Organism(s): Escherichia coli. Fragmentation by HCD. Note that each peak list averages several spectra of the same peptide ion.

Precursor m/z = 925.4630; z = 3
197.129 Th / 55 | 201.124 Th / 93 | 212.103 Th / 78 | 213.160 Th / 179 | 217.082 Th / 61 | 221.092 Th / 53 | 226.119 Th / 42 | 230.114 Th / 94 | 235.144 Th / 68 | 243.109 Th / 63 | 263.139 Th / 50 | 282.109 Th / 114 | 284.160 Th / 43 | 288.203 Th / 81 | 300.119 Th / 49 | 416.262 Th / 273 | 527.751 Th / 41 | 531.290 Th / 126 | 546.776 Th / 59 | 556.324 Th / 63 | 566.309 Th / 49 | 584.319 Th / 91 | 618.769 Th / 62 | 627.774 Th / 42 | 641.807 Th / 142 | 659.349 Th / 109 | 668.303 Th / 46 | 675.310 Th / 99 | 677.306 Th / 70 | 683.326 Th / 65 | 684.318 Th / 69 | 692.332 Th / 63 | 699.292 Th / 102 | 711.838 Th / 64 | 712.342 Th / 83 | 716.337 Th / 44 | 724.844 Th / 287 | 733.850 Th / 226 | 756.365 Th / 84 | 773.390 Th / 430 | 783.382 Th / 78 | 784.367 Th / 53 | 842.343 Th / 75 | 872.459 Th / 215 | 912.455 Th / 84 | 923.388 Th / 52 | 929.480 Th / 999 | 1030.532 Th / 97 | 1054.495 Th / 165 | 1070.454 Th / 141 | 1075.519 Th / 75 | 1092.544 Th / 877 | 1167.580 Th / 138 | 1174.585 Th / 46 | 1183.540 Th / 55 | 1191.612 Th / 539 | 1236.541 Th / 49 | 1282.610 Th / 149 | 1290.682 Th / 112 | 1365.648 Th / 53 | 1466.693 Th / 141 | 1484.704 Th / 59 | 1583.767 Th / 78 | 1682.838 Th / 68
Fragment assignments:
201.124  internal-TV
213.160  b2
217.082  internal-DT
221.092  internal-YG
235.144  internal-VY-CO
243.109  internal-NQ
263.139  internal-VY
288.203  y2
416.262  y3
527.751  b10 2+
531.290  y4
546.776  y9 2+
556.324  a5
566.309  b5-H2O
584.319  b5
641.807  b12 2+
659.349  y5
683.326  b13-H2O 2+
692.332  b13 2+
733.850  b14-H2O 2+
756.365  y6-NH3
773.390  y6
783.382  b15-H2O 2+
872.459  y7
912.455  y8-NH3
929.480  y8
1054.495  b10
1075.519  y9-NH3
1092.544  y9
1167.580  b11
1174.585  y10-NH3
1191.612  y10
1282.610  b12
1290.682  y11
1365.648  b13-H2O
1466.693  b14-H2O
1484.704  b14
1583.767  b15
1682.838  b16
Top candidate: VLFSHPGSNDLDTTVVYGVNQDQLR, probability 0.99
Modified residues: none | Calculated mass: 2773.3671 Da | Order not fixed by the main ion series: V1-L2, F3-H5, P6-D10, L24-R25